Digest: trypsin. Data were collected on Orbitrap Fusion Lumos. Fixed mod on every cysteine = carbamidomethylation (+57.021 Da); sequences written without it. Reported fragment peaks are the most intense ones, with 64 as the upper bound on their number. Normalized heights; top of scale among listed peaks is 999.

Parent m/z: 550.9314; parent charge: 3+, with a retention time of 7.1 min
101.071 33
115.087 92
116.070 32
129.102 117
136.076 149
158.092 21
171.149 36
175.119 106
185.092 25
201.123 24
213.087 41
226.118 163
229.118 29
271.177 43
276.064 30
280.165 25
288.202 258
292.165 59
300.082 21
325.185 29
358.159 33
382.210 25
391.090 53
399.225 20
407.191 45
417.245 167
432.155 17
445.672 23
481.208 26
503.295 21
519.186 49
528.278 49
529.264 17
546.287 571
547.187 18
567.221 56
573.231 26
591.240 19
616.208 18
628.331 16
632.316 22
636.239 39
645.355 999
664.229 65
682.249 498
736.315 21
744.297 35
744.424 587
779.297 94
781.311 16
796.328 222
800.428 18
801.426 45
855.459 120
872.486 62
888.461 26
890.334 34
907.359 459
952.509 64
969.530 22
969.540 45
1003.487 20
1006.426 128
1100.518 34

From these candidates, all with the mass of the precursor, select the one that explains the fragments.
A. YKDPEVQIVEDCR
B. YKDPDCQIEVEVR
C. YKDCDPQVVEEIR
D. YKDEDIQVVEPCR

(C)

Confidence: high
Peak assignments: y1 +R = 175.119, y2 +I = 288.202, y3 +E = 417.245, y4 +E = 546.287, y5 +V = 645.355, y6 +V = 744.424, y7 +Q = 872.486, y8 +P = 969.540, b2 +YK = 292.165, b3 +D = 407.191, b4 +C = 567.221, b5 +D = 682.249, b6 +P = 779.297, b7 +Q = 907.359, b8 +V = 1006.426, y1-17 = 158.092, y2-17 = 271.177, y4-18 = 528.278, y4-17 = 529.264, y5-17 = 628.331, y7-17 = 855.459, y8-17 = 952.509, b7-17 = 890.334, b7-17^2 = 445.672, DP-28 internal = 185.092, VE-28 internal = 201.123, DP internal = 213.087, PQ internal = 226.118, VE internal = 229.118, DC internal = 276.064, PQV internal = 325.185, VEE internal = 358.159, DCD internal = 391.090, KDCD internal = 519.186, Q immonium = 101.071, Y immonium = 136.076